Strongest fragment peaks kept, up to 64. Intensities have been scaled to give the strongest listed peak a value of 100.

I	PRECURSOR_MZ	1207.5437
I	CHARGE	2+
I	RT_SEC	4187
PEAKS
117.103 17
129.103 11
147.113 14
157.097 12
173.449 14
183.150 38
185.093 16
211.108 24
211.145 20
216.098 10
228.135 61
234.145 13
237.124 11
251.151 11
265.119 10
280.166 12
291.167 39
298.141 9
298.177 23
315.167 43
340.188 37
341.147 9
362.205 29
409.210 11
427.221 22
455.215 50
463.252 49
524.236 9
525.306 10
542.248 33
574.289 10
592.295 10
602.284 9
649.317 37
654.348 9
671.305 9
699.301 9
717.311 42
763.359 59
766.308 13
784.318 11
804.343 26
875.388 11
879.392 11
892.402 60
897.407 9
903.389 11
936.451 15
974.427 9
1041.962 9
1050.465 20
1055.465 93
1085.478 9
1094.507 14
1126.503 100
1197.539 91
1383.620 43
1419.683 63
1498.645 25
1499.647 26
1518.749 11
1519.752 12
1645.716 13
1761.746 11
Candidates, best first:
#1 VQSPIEDFDWAAYENGETAGSK (99%)
Calculated mass: 2413.0710 Da
Backbone bonds with an ion: 19 of 21
Neutral mass: 2413.073 Da
Marked peaks: 147.113: y1 | 234.145: y2 | 291.167: y3 | 362.205: y4 | 463.252: y5 | 592.295: y6 | 649.317: y7 | 763.359: y8 | 892.402: y9 | 1055.465: y10 | 1126.503: y11 | 1197.539: y12 | 1383.620: y13 | 1498.645: y14 | 1645.716: y15 | 1050.465: y19^2 | 228.135: b2 | 315.167: b3 | 525.306: b5 | 654.348: b6 | 129.103: y1-H2O | 574.289: y6-H2O | 1085.478: y20-NH3^2 | 211.108: b2-NH3 | 298.141: b3-NH3 | 157.097: internal SP-CO | 183.150: internal PI-CO | 185.093: internal SP | 211.145: internal PI | 216.098: internal QS | 280.166: internal SPI-H2O | 298.177: internal SPI | 340.188: internal PIE | 427.221: internal SPIE | 455.215: internal PIED | 602.284: internal PIEDF | 717.311: internal PIEDFD | 1499.647: y14 iso1

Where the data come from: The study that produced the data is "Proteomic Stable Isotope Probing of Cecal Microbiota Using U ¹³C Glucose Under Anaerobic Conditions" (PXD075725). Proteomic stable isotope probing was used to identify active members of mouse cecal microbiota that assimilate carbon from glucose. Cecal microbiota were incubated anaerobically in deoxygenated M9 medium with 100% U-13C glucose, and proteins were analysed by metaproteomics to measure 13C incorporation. Sample details: organism: mouse cecal microbiota; treatment: 100% U-13C glucose labelling; medium: deoxygenated M9 medium with 0.3 g/L sodium thioglycolate; setting: anaerobic incubation. Protein digestion was performed with trypsin. Instrument = Orbitrap Fusion Lumos; fragmentation = HCD.